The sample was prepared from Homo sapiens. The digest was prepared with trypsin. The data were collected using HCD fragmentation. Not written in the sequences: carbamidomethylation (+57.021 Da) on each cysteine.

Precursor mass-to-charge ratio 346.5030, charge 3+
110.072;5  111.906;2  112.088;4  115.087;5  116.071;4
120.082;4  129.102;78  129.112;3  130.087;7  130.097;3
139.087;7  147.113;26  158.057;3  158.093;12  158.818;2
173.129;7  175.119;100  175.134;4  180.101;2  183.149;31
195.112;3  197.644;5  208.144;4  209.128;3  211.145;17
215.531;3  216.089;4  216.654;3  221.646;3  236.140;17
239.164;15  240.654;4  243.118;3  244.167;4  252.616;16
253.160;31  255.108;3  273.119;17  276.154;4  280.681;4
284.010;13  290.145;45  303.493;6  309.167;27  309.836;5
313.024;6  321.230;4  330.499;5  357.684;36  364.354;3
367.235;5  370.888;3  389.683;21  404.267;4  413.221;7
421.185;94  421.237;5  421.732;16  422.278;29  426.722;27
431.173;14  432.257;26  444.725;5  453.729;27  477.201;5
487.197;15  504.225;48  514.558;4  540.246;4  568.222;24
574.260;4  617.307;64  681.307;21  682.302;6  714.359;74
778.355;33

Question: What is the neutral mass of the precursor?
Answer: That works out to 1036.487 Da: (m/z − 1.00728) × 3.

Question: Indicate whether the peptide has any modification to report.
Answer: Yes (oxidation on M5).

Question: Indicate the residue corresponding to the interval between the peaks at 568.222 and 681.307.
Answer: The match is leucine or isoleucine (L/I): gap 113.085, residue mass 113.084.

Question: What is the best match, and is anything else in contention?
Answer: MKPLM(+15.99)MDR
Confidence in the match: very high
Competing matches: none close

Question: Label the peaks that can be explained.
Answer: 112.09 (immonium R-NH3), 129.11 (immonium R), 158.09 (y1-NH3), 175.12 (y1), 183.15 (int. PL-CO), 211.15 (int. PL), 243.12 (b2-NH3), 273.12 (y2-NH3), 290.15 (y2), 357.68 (y6-CH4SO++), 389.68 (y6++), 421.19 (y3), 421.73 (y7-CH4SO++), 444.73 (y7-H2O++), 453.73 (y7++), 504.23 (y4-CH4SO), 568.22 (y4), 617.31 (b5), 681.31 (y5), 714.36 (y6-CH4SO), 778.36 (y6)

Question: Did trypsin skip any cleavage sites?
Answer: It has none.

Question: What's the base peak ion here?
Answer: m/z 175.119 = y1; the last residue (R), charge 1+.